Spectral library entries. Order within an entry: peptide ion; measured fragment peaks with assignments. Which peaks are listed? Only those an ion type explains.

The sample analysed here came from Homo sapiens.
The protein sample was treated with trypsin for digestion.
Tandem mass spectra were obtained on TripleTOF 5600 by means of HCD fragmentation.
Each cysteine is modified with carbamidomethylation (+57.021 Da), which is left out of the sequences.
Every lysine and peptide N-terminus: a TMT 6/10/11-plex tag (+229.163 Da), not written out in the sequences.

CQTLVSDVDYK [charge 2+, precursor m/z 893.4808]
136.076 39 imm(Y)
230.171 999 tag ion
302.135 21 int(VSD)
362.208 208 a1
376.278 196 y1
390.203 231 b1
490.268 86 a2
518.264 220 b2
539.343 235 y2
591.317 145 a3
601.300 74 b3-H2O
619.312 259 b3
654.377 31 y3
704.403 83 a4
714.390 36 b4-H2O
732.398 150 b4
753.443 57 y4
831.466 78 b5
918.499 25 b6
955.503 41 y6
1033.527 67 b7
1247.628 22 b9
Match probability: 0.99